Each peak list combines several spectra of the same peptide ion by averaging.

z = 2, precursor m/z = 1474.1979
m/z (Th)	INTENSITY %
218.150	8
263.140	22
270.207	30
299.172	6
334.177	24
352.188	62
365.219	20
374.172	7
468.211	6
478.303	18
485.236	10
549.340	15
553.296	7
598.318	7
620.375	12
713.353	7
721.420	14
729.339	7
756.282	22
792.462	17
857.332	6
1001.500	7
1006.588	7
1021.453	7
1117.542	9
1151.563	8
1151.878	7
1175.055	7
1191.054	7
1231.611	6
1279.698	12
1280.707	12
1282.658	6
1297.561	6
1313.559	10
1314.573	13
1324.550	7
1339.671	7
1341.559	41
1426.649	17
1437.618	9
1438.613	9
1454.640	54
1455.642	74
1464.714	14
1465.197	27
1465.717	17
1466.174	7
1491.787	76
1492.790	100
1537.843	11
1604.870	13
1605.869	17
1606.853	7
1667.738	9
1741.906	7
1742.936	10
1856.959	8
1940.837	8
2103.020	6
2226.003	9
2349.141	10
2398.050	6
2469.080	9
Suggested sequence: GELN[Deamidated]AIDMDMN[Deamidated]HIPDAAMTIATAALFAK
Est. probability: 99%
Runners-up: n/a
Modified residues: deamidation on N4 and deamidation on N11
Elemental formula: C127H203N31O43S3
Intensity explained: 44%
Bonds covered: 17 of 27
Protein match: 3-phosphoshikimate 1-carboxyvinyltransferase (aroA, P0A6D3)
Protein positions: 299-326
Taxon: Escherichia coli
Fragment matches: y15+ isotope at 1492.790 | y15+ at 1491.787 | parent-H2O++ at 1465.197 | y3+ at 365.219 | y4+ at 478.303 | parent-H2O++ isotope at 1465.717 | y8+ at 792.462 | y16+ isotope at 1605.869 | y5+ at 549.340 | y7+ at 721.420 | y16+ at 1604.870 | y13+ isotope at 1280.707 | y6+ at 620.375 | y13+ at 1279.698 | y17+ isotope at 1742.936 | b13-H2O+ at 1438.613 | y21++ at 1117.542 | y2+ at 218.150 | y18+ at 1856.959 | y10+ at 1006.588 | y22++ at 1175.055 | y16+ 2nd isotope at 1606.853 | y17+ at 1741.906 | b5-H2O+ at 468.211 | y20+ at 2103.020 | y23++ at 1231.611

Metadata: The sample was sourced from Escherichia coli. The peptide ions were fragmented by HCD.